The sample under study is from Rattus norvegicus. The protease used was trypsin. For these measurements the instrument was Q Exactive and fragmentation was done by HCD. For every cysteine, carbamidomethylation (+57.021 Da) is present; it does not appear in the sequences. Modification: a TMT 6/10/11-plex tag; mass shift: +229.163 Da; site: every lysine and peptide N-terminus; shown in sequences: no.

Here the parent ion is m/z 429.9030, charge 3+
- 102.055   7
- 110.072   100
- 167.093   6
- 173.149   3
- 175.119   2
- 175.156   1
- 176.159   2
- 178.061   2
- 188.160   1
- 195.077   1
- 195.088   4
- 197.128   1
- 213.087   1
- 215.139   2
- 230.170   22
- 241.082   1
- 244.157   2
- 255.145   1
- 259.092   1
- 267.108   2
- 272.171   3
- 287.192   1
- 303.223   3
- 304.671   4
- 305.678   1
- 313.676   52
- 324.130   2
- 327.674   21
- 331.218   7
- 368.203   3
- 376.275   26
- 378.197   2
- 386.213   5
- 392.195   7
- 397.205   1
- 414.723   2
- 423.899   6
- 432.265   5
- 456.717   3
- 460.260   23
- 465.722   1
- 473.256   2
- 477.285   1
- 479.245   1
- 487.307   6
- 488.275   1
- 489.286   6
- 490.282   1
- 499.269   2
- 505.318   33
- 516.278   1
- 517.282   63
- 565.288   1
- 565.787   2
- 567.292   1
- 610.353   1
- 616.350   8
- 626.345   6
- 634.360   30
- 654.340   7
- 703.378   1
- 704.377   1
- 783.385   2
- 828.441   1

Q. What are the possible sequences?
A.
1. TEGHEEK (prob. 0.99)

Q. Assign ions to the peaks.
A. E immonium 102.06; H immonium 110.07; internal-GH-CO 167.09; internal-GH 195.09; cleaved tag 230.17; internal-EE-H2O 241.08; y2-H2O++ 244.16; internal-EE 259.09; internal-HE 267.11; a1 303.22; internal-EGH 324.13; b4++ 327.67; b1 331.22; y1 376.28; y4++ 386.21; b5++ 392.20; y5++ 414.72; precursor-H2O+++ 423.90; a2 432.27; b6++ 456.72; b2 460.26; y6++ 479.25; y2-H2O 487.31; a3 489.29; b3-H2O 499.27; y2 505.32; b3 517.28; y3-H2O 616.35; a4 626.35; y3 634.36; b4 654.34; b5 783.39; y5 828.44